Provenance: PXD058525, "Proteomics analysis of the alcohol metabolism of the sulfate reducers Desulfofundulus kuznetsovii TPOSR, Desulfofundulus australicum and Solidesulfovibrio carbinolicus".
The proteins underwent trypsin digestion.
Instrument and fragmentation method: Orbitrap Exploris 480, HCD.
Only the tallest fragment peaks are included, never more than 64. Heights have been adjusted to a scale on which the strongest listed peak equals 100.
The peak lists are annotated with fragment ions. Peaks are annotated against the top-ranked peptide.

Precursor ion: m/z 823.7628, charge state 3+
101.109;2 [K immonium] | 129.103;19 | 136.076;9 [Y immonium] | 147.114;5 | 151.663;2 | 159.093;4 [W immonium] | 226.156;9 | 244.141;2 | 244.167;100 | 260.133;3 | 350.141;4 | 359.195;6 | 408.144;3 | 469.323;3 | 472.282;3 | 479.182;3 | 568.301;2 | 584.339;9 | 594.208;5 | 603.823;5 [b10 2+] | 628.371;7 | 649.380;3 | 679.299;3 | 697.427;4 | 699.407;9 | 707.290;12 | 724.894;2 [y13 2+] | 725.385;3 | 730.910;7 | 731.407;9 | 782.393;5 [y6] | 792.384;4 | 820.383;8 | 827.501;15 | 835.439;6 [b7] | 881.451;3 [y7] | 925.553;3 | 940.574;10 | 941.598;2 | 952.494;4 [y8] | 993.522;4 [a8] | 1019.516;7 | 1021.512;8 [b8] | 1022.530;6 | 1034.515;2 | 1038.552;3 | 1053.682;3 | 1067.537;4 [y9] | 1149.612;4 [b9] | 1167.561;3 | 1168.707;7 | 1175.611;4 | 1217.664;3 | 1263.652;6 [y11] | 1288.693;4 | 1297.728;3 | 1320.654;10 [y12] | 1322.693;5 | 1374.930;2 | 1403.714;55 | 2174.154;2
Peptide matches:
- RFTEVTTWKGPVDAVYMEALR, probability 0.90
PTMs: none
Elemental formula: C112H173N29O32S
Monoisotopic mass: 2468.2522 Da
Matched intensity: 17%
Bonds covered: 8 of 20
Residues the ladder does not order: R1-T7, P11-V12, Y16-R21